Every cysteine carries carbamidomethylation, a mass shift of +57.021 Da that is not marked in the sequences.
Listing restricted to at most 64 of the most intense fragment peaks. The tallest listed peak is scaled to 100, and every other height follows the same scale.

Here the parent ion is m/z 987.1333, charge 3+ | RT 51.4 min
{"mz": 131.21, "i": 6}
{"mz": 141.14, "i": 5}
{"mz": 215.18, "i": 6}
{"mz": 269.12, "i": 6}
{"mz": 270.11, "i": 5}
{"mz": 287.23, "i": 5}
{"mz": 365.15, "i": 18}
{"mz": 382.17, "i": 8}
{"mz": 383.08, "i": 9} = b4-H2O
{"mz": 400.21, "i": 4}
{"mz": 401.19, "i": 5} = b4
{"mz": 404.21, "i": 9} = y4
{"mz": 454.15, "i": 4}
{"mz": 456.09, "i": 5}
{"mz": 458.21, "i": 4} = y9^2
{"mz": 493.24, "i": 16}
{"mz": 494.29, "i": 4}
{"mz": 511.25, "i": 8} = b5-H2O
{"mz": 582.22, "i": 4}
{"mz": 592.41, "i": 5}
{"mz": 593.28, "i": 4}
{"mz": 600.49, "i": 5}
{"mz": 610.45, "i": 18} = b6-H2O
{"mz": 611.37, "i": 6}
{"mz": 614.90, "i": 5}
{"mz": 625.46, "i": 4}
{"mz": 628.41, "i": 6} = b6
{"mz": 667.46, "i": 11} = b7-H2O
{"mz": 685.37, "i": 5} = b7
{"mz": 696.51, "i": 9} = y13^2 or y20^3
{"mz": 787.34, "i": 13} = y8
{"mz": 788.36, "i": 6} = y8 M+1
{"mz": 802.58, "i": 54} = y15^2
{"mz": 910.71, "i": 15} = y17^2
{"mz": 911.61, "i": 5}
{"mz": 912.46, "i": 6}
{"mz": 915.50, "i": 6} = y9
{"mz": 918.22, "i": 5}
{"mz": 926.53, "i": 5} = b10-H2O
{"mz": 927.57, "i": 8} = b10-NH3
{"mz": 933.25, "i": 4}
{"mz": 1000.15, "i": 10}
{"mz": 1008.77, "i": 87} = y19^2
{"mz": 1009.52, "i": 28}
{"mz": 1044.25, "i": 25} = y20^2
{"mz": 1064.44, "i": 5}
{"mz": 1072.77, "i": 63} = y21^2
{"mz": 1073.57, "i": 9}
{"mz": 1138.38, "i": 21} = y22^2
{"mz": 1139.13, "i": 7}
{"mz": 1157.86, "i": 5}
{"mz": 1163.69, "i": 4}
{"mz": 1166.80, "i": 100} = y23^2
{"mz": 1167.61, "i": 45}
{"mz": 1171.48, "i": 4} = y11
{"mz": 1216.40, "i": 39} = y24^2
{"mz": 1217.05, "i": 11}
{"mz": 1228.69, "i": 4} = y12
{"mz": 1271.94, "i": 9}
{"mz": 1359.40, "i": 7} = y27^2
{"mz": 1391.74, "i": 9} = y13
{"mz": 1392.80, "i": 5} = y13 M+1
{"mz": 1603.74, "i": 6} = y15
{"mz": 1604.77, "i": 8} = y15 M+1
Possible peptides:
1. ELGTQVGMGAPVSEPDYGQQKGPNDTAGR, probability 99%
Chemical formula: C123H195N37O46S; Calculated mass: 2958.3778 Da; Error: +0.1 ppm; Matched intensity: 67%; Backbone bonds with an ion: 16 of 28; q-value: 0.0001; From protein: Uncharacterized protein (KEC54_21510, A0AAX3WC83); Residues: 40-68; Taxon: Methylorubrum extorquens; Precursor neutral mass: 2958.378 Da

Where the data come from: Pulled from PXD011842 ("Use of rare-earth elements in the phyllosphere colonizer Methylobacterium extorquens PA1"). The sample is from Methylorubrum extorquens PA1. The sample: strain: PA1; material: bacterial cells; setting: in planta (Arabidopsis thaliana phyllosphere). enzyme=trypsin. Instrument and fragmentation method: Orbitrap Fusion, HCD. Low-resolution MS/MS; allow 0.5 m/z on fragment masses.